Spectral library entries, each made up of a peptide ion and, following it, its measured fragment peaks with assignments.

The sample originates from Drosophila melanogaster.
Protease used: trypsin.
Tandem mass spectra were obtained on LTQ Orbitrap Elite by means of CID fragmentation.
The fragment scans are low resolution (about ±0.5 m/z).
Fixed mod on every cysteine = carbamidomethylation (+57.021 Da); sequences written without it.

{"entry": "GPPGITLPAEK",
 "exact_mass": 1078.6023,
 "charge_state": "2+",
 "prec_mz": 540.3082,
 "mzs": [195.14,252.26,309.27,326.30,367.19,382.41,389.08,394.29,395.28,404.45,422.33,425.28,441.33,444.31,446.15,448.33,462.32,463.38,464.39,465.20,466.49,468.31,469.30,470.57,480.29,481.50,482.26,487.77,491.24,498.42,499.90,505.35,511.70,512.44,557.37,581.41,582.42,595.43,605.38,611.11,612.41,616.33,618.48,621.25,622.43,636.51,658.48,659.44,663.15,694.58,695.42,701.20,702.94,710.67,736.45,771.60,828.68,829.64,849.62,907.75,908.70,909.75,925.64,926.72],
 "intensities": [3,5,5,3,4,3,3,13,3,4,24,3,4,21,6,4,3,34,4,3,3,9,3,4,3,6,4,4,3,4,4,7,10,9,13,10,5,3,11,3,3,3,9,3,6,16,47,5,3,8,9,4,3,4,4,11,22,4,5,3,3,3,100,12],
 "assignment": ["","b3","b4","","","","","","","","b5","","","y4","","","","y9(2+)","","","","","","","","","","","","","","b6-H2O","","","y5","","","","","","","","b7-H2O","","","b7","y6","y6 M+1","","","","","","","","y7","y8","y8 M+1","","","y9-NH3","","y9","y9 M+1"]}
How sure: high, 99%

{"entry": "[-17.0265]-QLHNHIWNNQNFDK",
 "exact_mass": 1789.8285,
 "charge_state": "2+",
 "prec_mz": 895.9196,
 "mzs": [387.33,476.55,487.99,520.47,522.28,523.52,567.45,585.43,613.55,614.39,616.65,626.48,634.48,661.12,672.85,673.71,681.80,682.53,683.98,691.00,698.73,699.55,709.61,726.53,727.53,736.51,753.54,765.42,766.56,768.24,797.77,798.42,806.43,811.05,815.00,816.41,823.71,827.15,828.94,829.71,831.77,851.47,856.95,859.60,861.75,863.93,865.17,912.69,965.63,1004.62,1005.74,1026.74,1027.74,1048.66,1062.05,1065.69,1066.67,1140.67,1158.09,1178.82,1179.80,1351.98,1366.82,1430.11],
 "intensities": [18,25,15,17,13,25,11,18,73,13,13,12,19,14,16,12,93,83,14,12,18,23,12,32,13,13,32,37,20,18,12,20,23,22,12,17,12,13,19,15,12,17,14,12,18,13,12,13,19,19,22,19,21,12,13,100,26,14,13,47,13,12,12,14],
 "assignment": ["","b4","","","","y4","","a5","b5","b5 M+1","","","y5-NH3","","","","","","","","","","b6-NH3","b6","b6 M+1","","","y6 or b12(2+)","","","","","","","","","","","","","","","","","","","","b7","","","","b8","","y8-NH3","","y8","y8 M+1","b9","","y9","y9 M+1","","",""]}
How sure: high, 98%

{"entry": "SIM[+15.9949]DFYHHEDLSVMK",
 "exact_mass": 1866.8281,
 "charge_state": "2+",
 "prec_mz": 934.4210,
 "mzs": [464.38,528.33,577.47,592.12,637.54,646.50,689.02,692.52,694.04,701.42,703.34,703.95,705.65,724.46,728.42,730.74,737.56,746.53,754.85,755.54,761.00,763.79,764.49,769.21,773.10,787.18,793.45,795.87,799.65,802.47,804.68,821.34,834.39,837.74,845.70,855.81,860.68,861.83,868.01,877.42,882.11,882.75,885.66,888.34,892.76,893.75,902.67,958.62,1030.80,1047.57,1095.61,1096.57,1110.72,1112.33,1115.65,1227.90,1228.98,1258.68,1259.63,1291.56,1292.56,1405.68,1509.75,1572.72],
 "intensities": [6,4,15,4,5,9,7,6,4,4,14,15,15,4,4,5,37,10,8,11,6,8,5,4,6,19,6,10,4,12,5,17,4,5,4,5,5,4,4,4,9,4,5,5,7,11,100,23,5,8,15,12,4,6,6,6,4,13,6,9,8,6,6,7],
 "assignment": ["y4","","y5","","","b10(2+)","","y6","","","","","","","","","b12-H2O(2+)","b12(2+)","","b6-H2O","y12(2+)","","","","","","","b13(2+)","","","","y7","","","","","","","","","y14-H2O(2+)","","","","","","","y8","","b8","y9","y9 M+1","","","","","","y10","y10 M+1","b10","b10 M+1","y11","","b13-H2O"]}
How sure: high, 99%

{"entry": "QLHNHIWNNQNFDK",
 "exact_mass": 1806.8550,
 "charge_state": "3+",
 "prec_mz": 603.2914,
 "mzs": [284.39,293.34,307.13,319.44,349.34,363.59,404.83,435.05,456.55,457.45,466.09,468.95,502.93,504.89,513.48,514.37,523.06,524.99,533.13,547.10,554.82,559.17,562.64,563.69,567.51,568.41,569.48,570.73,571.38,573.05,574.34,612.52,613.48,614.39,634.84,640.88,658.56,659.17,683.94,684.90,690.09,692.31,715.62,716.67,725.62,726.70,727.72,765.71,766.82,775.21,776.35,783.97,784.59,806.35,811.42,814.94,823.30,832.10,879.65,880.61,1049.50,1065.68,1066.69,1067.80],
 "intensities": [27,17,15,15,38,33,15,24,39,29,18,15,15,29,42,39,100,19,33,18,19,18,16,26,17,19,17,41,24,20,21,50,33,37,32,15,33,17,37,15,18,24,51,16,15,20,17,63,27,30,22,24,64,18,42,34,67,41,70,61,20,76,52,15],
 "assignment": ["","","","","","","","","","","","","","","","","","","","","","","","","","","","","","","","b5-H2O","","","","","y10(2+)","","","","","","y11(2+)","","b6-H2O","","","y6","y6 M+1","","","y12(2+)","","","","","","","y7","","","y8","y8 M+1",""]}
How sure: fairly high, 95%